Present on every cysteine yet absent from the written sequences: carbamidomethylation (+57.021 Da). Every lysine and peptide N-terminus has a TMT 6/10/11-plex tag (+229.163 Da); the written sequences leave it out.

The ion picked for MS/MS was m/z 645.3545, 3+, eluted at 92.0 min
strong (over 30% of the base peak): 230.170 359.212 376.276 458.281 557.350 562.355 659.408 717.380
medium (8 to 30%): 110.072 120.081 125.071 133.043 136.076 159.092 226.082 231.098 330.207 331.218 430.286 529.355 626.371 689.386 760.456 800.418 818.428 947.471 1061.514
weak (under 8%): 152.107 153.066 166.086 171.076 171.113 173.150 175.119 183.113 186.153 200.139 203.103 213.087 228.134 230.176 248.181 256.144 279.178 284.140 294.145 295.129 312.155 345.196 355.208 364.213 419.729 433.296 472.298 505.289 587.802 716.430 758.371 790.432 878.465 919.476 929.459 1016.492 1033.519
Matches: {"EVVCTENLTPWK": "high"}
Molecular formula: C81[13C]8H142N18[15N]2O25S
Monoisotopic mass: 1933.0385 Da
Precursor mass error: +1.6 ppm
Intensity explained: 78%
Bonds covered: 11 of 11
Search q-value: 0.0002
Source protein: GPI-anchor transamidase component PIGT (PIGT, Q969N2)
Organism: Homo sapiens
Neutral mass: 1933.042 Da
Residues whose order the peaks leave open: none
Fragment assignments: 133.04 -> imm. C(cam), 159.09 -> imm. W, 200.14 -> NL-CO internal, 203.10 -> TE-CO internal, 213.09 -> TE-H2O internal, 228.13 -> NL internal, 230.17 -> cleaved tag, 231.10 -> TE internal, 256.14 -> PW-CO internal, 284.14 -> PW internal, 330.21 -> y3++, 331.22 -> a1, 359.21 -> b1, 376.28 -> y1, 430.29 -> a2, 458.28 -> b2, 529.36 -> a3, 557.35 -> b3, 562.36 -> y2, 659.41 -> y3, 689.39 -> a4, 717.38 -> b4, 760.46 -> y4, 790.43 -> a5, 800.42 -> b5-H2O, 818.43 -> b5, 919.48 -> a6, 929.46 -> b6-H2O, 947.47 -> b6, 1033.52 -> a7, 1061.51 -> b7

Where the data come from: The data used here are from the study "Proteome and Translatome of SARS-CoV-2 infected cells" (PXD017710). organism=Homo sapiens. Sample details: run type: fraction series; material: cells; fraction: 5. Enzyme: trypsin. Spectra were acquired by HCD fragmentation; the instrument was Q Exactive HF.